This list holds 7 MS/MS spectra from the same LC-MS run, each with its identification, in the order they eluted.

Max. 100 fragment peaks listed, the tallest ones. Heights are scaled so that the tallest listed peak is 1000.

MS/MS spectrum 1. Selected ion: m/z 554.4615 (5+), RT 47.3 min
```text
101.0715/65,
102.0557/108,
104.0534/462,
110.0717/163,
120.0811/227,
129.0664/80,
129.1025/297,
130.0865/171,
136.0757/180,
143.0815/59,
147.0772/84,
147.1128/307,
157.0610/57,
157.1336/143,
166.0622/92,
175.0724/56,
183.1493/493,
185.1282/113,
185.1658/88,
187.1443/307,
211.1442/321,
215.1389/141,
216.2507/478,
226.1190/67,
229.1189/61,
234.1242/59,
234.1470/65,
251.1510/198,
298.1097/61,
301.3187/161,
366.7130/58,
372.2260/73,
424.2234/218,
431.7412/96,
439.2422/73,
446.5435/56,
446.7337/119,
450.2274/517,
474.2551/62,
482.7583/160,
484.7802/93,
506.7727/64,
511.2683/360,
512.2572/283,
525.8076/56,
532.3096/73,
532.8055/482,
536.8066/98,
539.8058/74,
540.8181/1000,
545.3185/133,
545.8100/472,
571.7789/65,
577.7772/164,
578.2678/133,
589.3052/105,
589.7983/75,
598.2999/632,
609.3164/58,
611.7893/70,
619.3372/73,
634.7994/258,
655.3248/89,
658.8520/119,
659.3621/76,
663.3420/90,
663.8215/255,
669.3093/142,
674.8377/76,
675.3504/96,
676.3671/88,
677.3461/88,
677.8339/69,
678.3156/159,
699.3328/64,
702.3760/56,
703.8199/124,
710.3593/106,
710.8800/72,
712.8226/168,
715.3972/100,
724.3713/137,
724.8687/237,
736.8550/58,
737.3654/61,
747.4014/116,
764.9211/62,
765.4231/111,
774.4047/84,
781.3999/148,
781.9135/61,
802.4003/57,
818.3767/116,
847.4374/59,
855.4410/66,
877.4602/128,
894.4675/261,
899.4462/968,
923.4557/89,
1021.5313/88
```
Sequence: IHDLREQMMNSSMSSGSGSLRTSEK - very high
Assignments: 101.0715 is imm Q; 102.0557 is imm E; 104.0534 is imm M; 110.0717 is imm H; 129.1025 is y1-H2O; 130.0865 is y1-NH3; 147.1128 is y1; 251.1510 is b2; 439.2422 is y8^2; 446.7337 is b7^2; 482.7583 is y9^2; 511.2683 is y10^2; 512.2572 is b8^2; 577.7772 is b9^2; 598.2999 is y12^2; 634.7994 is b10^2; 663.8215 is y13^2; 669.3093 is b11-H2O^2; 678.3156 is b11^2; 712.8226 is b12-H2O^2; 1021.5313 is y10

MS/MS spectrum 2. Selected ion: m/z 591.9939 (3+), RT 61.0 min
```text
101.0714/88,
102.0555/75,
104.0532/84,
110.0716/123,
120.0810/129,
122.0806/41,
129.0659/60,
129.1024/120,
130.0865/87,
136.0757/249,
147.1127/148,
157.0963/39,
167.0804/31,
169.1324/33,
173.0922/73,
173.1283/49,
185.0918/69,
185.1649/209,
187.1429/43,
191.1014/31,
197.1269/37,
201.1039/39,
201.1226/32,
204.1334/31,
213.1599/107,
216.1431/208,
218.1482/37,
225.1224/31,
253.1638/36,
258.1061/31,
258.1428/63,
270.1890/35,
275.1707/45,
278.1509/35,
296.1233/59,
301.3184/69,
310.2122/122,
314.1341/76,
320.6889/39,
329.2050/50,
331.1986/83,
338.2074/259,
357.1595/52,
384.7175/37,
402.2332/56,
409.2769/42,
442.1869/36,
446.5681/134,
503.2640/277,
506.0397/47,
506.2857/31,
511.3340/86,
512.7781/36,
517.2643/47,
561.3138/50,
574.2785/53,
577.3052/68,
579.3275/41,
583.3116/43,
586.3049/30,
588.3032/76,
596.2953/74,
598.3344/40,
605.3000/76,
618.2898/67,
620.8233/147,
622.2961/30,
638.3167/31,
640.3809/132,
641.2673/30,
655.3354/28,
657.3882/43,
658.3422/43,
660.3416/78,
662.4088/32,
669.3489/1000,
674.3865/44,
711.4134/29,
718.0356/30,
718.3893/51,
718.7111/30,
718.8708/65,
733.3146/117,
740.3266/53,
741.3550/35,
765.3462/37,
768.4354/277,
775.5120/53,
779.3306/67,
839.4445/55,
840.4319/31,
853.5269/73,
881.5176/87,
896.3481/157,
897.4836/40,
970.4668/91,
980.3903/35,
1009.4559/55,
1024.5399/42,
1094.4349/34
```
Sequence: [-17.0265]-QLIVPSEQGGALSRHAK - very high
Assignments: 101.0714 is imm Q; 102.0555 is imm E; 110.0716 is imm H; 129.1024 is y1-H2O; 130.0865 is y1-NH3; 147.1127 is y1; 197.1269 is a2; 201.1226 is y2-NH3; 218.1482 is y2; 225.1224 is b2; 296.1233 is internal PSE-H2O; 310.2122 is a3; 314.1341 is internal PSE; 338.2074 is b3; 512.7781 is y10^2; 577.3052 is y11^2; 586.3049 is prec-NH3^3; 598.3344 is y5; 620.8233 is y12^2; 660.3416 is y13-H2O^2; 669.3489 is y13^2; 711.4134 is y6; 718.8708 is y14^2
Probable co-eluting peptide: IRLQEQIYDDPMQK [z=3] - 270.1890 is b2; 275.1707 is y2; 503.2640 is y4; 511.3340 is b4; 618.2898 is y5; 733.3146 is y6; 768.4354 is b6; 881.5176 is b7; 1009.4559 is y8

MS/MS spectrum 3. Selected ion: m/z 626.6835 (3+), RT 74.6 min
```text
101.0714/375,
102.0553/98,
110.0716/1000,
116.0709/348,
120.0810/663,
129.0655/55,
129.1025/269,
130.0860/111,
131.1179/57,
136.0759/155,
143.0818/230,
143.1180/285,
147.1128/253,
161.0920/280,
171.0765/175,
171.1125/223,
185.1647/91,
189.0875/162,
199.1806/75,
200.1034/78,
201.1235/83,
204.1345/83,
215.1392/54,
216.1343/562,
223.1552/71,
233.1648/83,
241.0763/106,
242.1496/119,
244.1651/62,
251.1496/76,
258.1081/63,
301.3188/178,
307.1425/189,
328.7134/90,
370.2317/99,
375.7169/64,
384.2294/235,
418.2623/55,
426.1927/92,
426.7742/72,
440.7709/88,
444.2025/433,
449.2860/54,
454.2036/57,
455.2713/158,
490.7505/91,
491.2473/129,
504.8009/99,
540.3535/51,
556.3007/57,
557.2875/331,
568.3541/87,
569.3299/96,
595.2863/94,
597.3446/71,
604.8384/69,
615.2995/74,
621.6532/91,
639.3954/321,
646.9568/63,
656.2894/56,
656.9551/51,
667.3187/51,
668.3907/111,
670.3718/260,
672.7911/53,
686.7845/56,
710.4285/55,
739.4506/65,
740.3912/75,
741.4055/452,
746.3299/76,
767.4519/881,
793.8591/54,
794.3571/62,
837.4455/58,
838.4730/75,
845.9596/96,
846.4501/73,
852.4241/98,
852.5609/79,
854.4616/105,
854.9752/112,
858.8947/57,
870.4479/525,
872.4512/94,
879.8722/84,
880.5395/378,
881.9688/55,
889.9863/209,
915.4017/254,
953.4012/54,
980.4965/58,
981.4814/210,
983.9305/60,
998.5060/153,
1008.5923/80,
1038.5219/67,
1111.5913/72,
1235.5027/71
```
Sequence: VAQRIAQLQEALLHCGK - very high
Assignments: 101.0714 is imm Q; 102.0553 is imm E; 110.0716 is imm H; 129.1025 is y1-H2O; 130.0860 is y1-NH3; 143.1180 is a2; 147.1128 is y1; 171.1125 is b2; 200.1034 is internal AQ; 204.1345 is y2; 223.1552 is internal LH-CO; 241.0763 is internal HC; 242.1496 is internal QL; 251.1496 is internal LH; 258.1081 is internal QE; 307.1425 is y3; 375.7169 is b7-NH3^2; 384.2294 is b7^2; 426.1927 is y4-H2O; 440.7709 is b8^2; 444.2025 is y4; 455.2713 is b4; 490.7505 is y9-H2O^2; 491.2473 is y9-NH3^2; 504.8009 is b9^2; 556.3007 is y10^2; 557.2875 is y5; 568.3541 is b5; 604.8384 is b11^2; 639.3954 is b6; 670.3718 is y6; 741.4055 is y7; 767.4519 is b7; 845.9596 is y15-NH3^2; 854.4616 is y15^2; 870.4479 is y8; 880.5395 is b8; 889.9863 is y16^2; 980.4965 is y9-H2O; 981.4814 is y9-NH3; 998.5060 is y9; 1008.5923 is b9; 1111.5913 is y10

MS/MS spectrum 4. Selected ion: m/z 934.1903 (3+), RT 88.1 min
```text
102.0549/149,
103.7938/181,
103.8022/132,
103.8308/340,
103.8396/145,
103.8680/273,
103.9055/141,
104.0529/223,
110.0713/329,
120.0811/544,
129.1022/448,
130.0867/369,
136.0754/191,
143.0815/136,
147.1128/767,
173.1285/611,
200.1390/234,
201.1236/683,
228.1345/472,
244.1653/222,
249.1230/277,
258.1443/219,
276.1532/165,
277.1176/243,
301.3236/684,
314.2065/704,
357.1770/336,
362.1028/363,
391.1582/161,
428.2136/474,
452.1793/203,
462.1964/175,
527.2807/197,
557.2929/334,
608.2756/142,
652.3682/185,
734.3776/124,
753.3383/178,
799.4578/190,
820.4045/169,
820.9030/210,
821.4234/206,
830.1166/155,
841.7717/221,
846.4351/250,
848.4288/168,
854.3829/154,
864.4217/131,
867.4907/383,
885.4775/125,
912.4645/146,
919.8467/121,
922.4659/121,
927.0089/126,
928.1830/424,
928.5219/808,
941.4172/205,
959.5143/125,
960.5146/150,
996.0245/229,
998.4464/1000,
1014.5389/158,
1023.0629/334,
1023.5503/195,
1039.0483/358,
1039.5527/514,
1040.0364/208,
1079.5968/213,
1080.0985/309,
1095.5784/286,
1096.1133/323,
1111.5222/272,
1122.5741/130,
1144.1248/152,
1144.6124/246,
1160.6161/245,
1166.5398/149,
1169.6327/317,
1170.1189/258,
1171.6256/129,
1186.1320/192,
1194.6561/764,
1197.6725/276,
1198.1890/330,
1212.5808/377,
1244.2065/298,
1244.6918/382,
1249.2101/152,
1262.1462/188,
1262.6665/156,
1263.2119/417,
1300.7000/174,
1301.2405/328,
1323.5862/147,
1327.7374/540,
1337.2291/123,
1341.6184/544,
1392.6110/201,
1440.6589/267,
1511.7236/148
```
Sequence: SLLVTELGSSRKPETLRIVLSNMEK - high
Assignments: 102.0549 is imm E; 104.0529 is imm M; 129.1022 is y1-H2O; 130.0867 is y1-NH3; 147.1128 is y1; 173.1285 is a2; 201.1236 is b2; 258.1443 is y2-H2O; 276.1532 is y2; 314.2065 is b3; 608.2756 is y5; 652.3682 is y11^2; 867.4907 is y23^3; 928.1830 is prec-H2O^3; 928.5219 is prec-NH3^3; 1014.5389 is y18-NH3^2; 1023.0629 is y18^2; 1079.5968 is y19^2; 1080.0985 is y19^2+i; 1144.1248 is y20^2; 1186.1320 is y21-NH3^2; 1194.6561 is y21^2; 1197.6725 is b22^2; 1244.2065 is y22^2; 1263.2119 is b23^2; 1300.7000 is y23^2; 1327.7374 is b24^2

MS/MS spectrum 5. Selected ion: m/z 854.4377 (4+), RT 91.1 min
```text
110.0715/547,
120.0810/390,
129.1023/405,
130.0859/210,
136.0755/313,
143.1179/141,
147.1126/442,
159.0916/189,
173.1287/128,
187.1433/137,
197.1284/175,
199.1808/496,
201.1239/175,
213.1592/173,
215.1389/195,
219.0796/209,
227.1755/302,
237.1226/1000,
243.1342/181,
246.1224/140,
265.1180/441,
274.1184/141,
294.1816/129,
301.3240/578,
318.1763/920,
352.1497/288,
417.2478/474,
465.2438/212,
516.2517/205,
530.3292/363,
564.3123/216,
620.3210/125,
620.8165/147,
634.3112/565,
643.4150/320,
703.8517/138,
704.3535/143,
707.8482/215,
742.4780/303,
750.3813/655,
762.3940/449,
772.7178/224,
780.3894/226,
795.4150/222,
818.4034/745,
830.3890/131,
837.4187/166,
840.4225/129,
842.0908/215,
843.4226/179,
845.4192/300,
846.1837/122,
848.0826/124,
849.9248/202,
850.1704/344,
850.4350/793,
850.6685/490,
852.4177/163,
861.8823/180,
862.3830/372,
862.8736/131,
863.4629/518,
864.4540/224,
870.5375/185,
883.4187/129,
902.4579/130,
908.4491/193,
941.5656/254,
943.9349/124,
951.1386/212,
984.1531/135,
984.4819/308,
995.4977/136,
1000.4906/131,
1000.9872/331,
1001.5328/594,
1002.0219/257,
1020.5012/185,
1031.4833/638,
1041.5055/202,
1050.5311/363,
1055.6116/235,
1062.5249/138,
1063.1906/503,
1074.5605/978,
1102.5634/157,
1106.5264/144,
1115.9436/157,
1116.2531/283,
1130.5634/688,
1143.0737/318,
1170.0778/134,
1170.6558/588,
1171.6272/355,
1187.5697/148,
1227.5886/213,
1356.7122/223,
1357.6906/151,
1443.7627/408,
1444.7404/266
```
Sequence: LGIRGSNTCEVHFENTRVPVENVLGEVGGGFK - high
Assignments: 110.0715 is imm H; 120.0810 is imm F; 129.1023 is y1-H2O; 130.0859 is y1-NH3; 143.1179 is a2; 147.1126 is y1; 294.1816 is y2; 465.2438 is y5; 516.2517 is b10^2; 564.3123 is y6; 634.3112 is b12^2; 704.3535 is b19^3; 707.8482 is b13^2; 750.3813 is y8; 762.3940 is y21^3; 780.3894 is b21^3; 795.4150 is y22^3; 818.4034 is b22^3; 849.9248 is prec-H2O^4; 850.1704 is prec-NH3^4; 863.4629 is y9; 902.4579 is b9; 951.1386 is b26^3; 984.1531 is b27^3; 984.4819 is b27^3+i; 1031.4833 is b10; 1074.5605 is y20^2; 1102.5634 is a11; 1130.5634 is b11; 1143.0737 is y21^2; 1170.0778 is b21^2

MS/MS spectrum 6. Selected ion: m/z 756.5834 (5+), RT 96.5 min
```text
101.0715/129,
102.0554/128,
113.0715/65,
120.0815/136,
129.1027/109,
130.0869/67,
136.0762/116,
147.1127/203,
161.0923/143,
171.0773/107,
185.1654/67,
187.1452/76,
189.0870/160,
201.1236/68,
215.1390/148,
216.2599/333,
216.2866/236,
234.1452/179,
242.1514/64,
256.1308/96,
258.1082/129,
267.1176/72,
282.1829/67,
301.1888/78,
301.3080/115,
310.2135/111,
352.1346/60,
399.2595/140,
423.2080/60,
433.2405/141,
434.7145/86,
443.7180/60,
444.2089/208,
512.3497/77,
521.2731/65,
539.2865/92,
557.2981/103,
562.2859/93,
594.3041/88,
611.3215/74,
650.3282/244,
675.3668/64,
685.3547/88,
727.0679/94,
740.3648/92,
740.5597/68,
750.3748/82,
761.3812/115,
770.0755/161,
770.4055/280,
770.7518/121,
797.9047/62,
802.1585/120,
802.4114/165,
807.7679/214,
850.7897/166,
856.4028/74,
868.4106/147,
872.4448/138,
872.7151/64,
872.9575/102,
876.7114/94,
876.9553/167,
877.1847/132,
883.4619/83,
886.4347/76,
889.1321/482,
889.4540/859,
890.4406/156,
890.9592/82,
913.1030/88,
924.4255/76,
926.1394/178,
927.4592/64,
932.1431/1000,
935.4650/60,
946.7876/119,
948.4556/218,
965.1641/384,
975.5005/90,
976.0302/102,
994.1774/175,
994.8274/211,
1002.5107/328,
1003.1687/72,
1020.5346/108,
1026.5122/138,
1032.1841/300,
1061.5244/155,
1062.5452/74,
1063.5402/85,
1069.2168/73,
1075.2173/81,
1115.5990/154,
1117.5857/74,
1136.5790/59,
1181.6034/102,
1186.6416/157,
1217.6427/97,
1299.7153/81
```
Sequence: TSSPAIQNSVEDELEMATVRHRPEALELLEAQSK - very high
Assignments: 101.0715 is imm Q; 102.0554 is imm E; 129.1027 is y1-H2O; 130.0869 is y1-NH3; 147.1127 is y1; 161.0923 is a2; 171.0773 is b2-H2O; 189.0870 is b2; 234.1452 is y2; 256.1308 is internal SPA; 258.1082 is b3-H2O; 282.1829 is internal PAI; 433.2405 is y4; 444.2089 is b5; 539.2865 is b6-H2O; 557.2981 is b6; 562.2859 is y5; 675.3668 is y6; 685.3547 is b7; 727.0679 is y19^3; 770.0755 is y20^3; 770.4055 is y20^3+i; 807.7679 is y21^3; 850.7897 is y22^3; 868.4106 is b9-H2O; 886.4347 is b9; 889.1321 is y23^3; 932.1431 is y24^3; 965.1641 is y25^3; 994.1774 is y26^3; 1032.1841 is y27^3

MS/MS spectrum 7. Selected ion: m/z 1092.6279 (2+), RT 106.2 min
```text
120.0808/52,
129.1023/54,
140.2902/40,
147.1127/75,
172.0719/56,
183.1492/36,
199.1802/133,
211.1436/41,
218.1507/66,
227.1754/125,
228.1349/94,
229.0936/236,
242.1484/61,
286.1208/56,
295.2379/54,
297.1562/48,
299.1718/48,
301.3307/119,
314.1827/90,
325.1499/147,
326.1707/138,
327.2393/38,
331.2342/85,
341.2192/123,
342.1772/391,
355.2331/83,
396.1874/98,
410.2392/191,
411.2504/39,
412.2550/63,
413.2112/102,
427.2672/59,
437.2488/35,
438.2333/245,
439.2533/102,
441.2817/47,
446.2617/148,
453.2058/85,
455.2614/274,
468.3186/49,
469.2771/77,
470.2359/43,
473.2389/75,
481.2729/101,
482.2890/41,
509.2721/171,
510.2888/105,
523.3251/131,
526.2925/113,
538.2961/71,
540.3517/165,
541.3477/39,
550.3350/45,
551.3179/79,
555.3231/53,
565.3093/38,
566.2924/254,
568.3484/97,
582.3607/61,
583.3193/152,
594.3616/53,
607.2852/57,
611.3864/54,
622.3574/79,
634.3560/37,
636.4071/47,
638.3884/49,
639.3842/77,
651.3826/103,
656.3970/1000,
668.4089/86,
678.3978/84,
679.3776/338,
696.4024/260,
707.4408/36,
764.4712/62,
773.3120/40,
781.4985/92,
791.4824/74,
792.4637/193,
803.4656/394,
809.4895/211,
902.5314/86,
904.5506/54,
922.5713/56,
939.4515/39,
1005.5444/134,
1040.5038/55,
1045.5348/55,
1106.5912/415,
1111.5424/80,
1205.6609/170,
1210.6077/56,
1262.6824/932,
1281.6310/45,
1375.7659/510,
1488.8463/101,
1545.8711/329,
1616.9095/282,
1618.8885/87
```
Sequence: LINGGIAGLIGVTCVFPIDLAK - very high
Assignments: 120.0808 is imm F; 129.1023 is y1-H2O; 147.1127 is y1; 172.0719 is internal NG; 183.1492 is internal PI-CO; 199.1802 is a2; 211.1436 is internal PI; 218.1507 is y2; 227.1754 is b2; 228.1349 is internal IN; 229.0936 is internal NGG; 242.1484 is internal GIA; 299.1718 is internal GGIA; 326.1707 is internal PID; 331.2342 is y3; 341.2192 is b3; 342.1772 is internal INGG; 355.2331 is internal IAGL; 427.2672 is a5; 437.2488 is b5-H2O; 438.2333 is b5-NH3; 439.2533 is internal PIDL; 446.2617 is y4; 455.2614 is b5; 473.2389 is internal FPID; 510.2888 is internal PIDLA; 540.3517 is a6; 550.3350 is b6-H2O; 551.3179 is b6-NH3; 568.3484 is b6; 611.3864 is a7; 622.3574 is b7-NH3; 638.3884 is y6-H2O; 639.3842 is b7; 656.3970 is y6; 668.4089 is a8; 678.3978 is b8-H2O; 679.3776 is b8-NH3; 696.4024 is b8; 781.4985 is a9; 791.4824 is b9-H2O; 792.4637 is b9-NH3; 803.4656 is y7; 809.4895 is b9; 902.5314 is y8; 922.5713 is b10; 1005.5444 is y9; 1106.5912 is y10; 1205.6609 is y11; 1262.6824 is y12; 1375.7659 is y13; 1488.8463 is y14; 1545.8711 is y15; 1616.9095 is y16

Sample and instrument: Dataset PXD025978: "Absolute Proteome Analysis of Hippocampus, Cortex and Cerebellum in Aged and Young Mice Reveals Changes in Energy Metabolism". The sample material stems from Mus musculus. Proteolysis: trypsin. Fragmentation: HCD; instrument: Q Exactive HF.